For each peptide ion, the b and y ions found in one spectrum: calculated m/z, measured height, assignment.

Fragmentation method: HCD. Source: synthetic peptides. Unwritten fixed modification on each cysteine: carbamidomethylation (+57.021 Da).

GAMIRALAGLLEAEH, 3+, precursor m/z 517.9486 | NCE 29
598.283/100 (y5);
841.471/84 (b9);
485.199/74 (y4);
156.077/73 (y1);
712.390/65 (y13 2+);
954.555/54 (b10);
713.413/44 (b7);
356.156/36 (y3);
646.870/36 (y12 2+);
768.389/30 (y7);
784.450/24 (b8);
299.645/23 (y5 2+);
600.329/19 (b6);
839.426/15 (y8);
285.119/14 (y2);
129.066/11 (b2);
590.328/11 (y11 2+);
421.239/8 (b9 2+);
529.292/7 (b5);
711.367/7 (y6);
260.106/6 (b3);
392.729/5 (b8 2+);
512.277/5 (y10 2+);
300.668/2 (b6 2+);
357.210/2 (b7 2+);
477.781/2 (b10 2+);
1067.639/2 (b11);
265.149/1 (b5 2+)

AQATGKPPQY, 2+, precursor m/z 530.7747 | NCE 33
504.245/100 (y4);
200.103/50 (b2);
861.446/29 (y8);
790.409/16 (y7);
689.362/11 (y6);
271.140/10 (b3);
407.193/4 (y3);
182.081/3 (y1);
632.340/3 (y5);
136.074/2 (immonium Y);
310.140/1 (y2);
372.188/1 (b4);
395.708/1 (y7 2+)

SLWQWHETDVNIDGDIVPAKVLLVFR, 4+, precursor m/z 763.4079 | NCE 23
771.456/100 (y14 2+);
950.836/32 (y24 3+);
713.943/31 (y13 2+);
885.020/27 (y16 2+);
827.998/26 (y15 2+);
698.818/22 (b11 2+);
201.123/19 (b2);
521.842/16 (y9 2+);
1042.677/15 (y9);
755.360/13 (b12 2+);
592.262/10 (b9 2+);
627.918/8 (y11 2+);
641.796/8 (b10 2+);
846.123/8 (y22 3+);
1183.517/8 (b9);
571.376/7 (y10 2+);
1282.585/7 (b10);
1396.628/7 (b11);
387.203/6 (b3);
552.335/5 (y15 3+);
888.810/5 (y23 3+);
685.432/4 (y12 2+);
515.261/3 (b4);
534.340/3 (y4);
590.349/3 (y16 3+);
784.097/3 (y21 3+);
175.119/2 (y1);
421.256/2 (y3);
623.372/2 (y17 3+);
647.424/2 (y5);
701.341/2 (b5);
746.492/2 (y6);
812.873/2 (b13 2+);
877.459/2 (b23 3+);
898.897/2 (b15 2+);
934.554/2 (y17 2+);
992.067/2 (y18 2+);
1068.490/2 (b8);
1141.746/2 (y10);
322.187/1 (y2);
534.749/1 (b8 2+);
967.442/1 (b7)

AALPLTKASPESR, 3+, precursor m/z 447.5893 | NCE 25
543.301/100 (y10 2+);
599.843/16 (y11 2+);
143.081/7 (b2);
438.233/7 (y8 2+);
494.775/7 (y9 2+);
256.166/6 (b3);
646.315/6 (y6);
488.246/5 (y4);
262.151/4 (y2);
575.278/4 (y5);
635.362/4 (y12 2+);
875.458/4 (y8);
244.627/2 (y4 2+);
774.410/2 (y7);
387.709/1 (y7 2+)

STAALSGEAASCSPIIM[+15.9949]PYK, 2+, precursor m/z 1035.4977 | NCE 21
407.229/100 (y3);
554.264/72 (y4);
1211.580/63 (y10);
1282.617/42 (y11);
877.485/34 (y7);
859.416/32 (b10);
1663.767/32 (b17);
788.378/31 (b9);
1124.548/31 (y9);
1353.654/30 (y12);
964.517/29 (y8);
1626.750/29 (y15);
1516.731/23 (b16);
1539.718/23 (y14);
444.245/22 (b5);
717.341/22 (b8);
667.348/18 (y5);
946.448/17 (b11);
331.161/16 (b4);
531.277/15 (b6);
1193.510/15 (b13);
770.363/13 (y14 2+);
1106.478/9 (b12);
147.113/8 (y1);
870.421/8 (y16 2+);
1403.647/8 (b15);
1482.697/8 (y13);
260.124/5 (b3);
588.299/5 (b7);
813.879/4 (y15 2+);
905.939/4 (y17 2+);
941.458/4 (y18 2+);
1739.834/4 (y16)

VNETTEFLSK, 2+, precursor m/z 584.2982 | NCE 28
954.478/100 (y8);
825.435/88 (y7);
214.119/79 (b2);
724.388/79 (y6);
1068.521/51 (y9);
234.145/33 (y2);
494.297/30 (y4);
623.340/24 (y5);
343.161/22 (b3);
347.229/22 (y3);
147.113/9 (y1);
534.764/8 (y9 2+);
444.209/3 (b4);
362.697/1 (y6 2+)